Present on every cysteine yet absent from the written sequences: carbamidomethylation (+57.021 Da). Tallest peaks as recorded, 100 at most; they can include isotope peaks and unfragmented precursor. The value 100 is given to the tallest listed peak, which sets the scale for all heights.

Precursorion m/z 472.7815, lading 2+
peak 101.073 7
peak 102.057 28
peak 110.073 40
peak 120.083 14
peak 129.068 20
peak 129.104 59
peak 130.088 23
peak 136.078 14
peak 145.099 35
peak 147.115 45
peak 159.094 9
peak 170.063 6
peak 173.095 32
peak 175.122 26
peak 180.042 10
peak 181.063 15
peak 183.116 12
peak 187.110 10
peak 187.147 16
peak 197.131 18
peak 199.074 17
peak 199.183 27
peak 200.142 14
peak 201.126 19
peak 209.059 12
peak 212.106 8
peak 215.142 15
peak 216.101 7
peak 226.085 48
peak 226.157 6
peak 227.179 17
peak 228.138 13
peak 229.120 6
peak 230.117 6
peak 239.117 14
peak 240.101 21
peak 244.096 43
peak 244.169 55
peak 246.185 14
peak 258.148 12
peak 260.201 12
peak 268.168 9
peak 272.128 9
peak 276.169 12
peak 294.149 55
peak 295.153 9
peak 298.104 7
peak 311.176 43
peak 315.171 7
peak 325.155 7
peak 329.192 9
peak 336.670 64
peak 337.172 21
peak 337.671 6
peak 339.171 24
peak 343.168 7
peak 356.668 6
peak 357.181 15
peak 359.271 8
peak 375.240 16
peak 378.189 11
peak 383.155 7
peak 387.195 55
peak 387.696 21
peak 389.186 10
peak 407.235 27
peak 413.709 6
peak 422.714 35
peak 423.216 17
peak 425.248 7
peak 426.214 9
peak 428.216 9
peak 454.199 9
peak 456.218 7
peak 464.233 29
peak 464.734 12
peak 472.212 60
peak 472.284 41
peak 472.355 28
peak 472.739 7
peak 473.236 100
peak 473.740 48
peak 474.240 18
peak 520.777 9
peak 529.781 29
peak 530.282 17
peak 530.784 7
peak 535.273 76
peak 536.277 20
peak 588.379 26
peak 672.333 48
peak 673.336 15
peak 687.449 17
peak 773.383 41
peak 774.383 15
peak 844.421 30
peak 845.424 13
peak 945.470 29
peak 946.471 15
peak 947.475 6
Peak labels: y1 at 147.115; y2 at 260.201; y3 at 359.271; y4²⁺ at 244.169; y5 at 588.379; y6 at 687.449; b3 at 357.181; y1-H2O at 129.104; y1-NH3 at 130.088; b2-H2O at 240.101; b3-H2O at 339.171; a1 at 102.057; a2 at 230.117; immonium Q at 101.073
Possible identities:
  EQVTQVLK, 99%
Modified residues: none; Elemental formula: C41H73N11O14; Calculated mass: 943.5338 Da; Share of listed intensity explained: 16%; Cleavages seen: 6 of 7; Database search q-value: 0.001; Protein: Ferredoxin--NADP reductase (BTBSAS_10012, A0A1D2KSF8); Taxon: Brochothrix thermosphacta
Likely co-fragmented peptide: ENIITATHCVTR, charge 3, m/z 472.25; its peaks: y1 at 175.122; b2 at 244.096; y2 at 276.169; y3 at 375.240; y4 at 535.273; y5 at 672.333; y6 at 773.383; y7 at 844.421; y8 at 945.470

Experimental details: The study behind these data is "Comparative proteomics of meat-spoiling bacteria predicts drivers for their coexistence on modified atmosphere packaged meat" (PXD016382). Conditions of this sample: material: bacterial cells; medium: meat simulation medium; time: exponential growth phase. Enzymatic digestion was performed using trypsin. Recorded with HCD fragmentation (instrument: Q Exactive HF-X).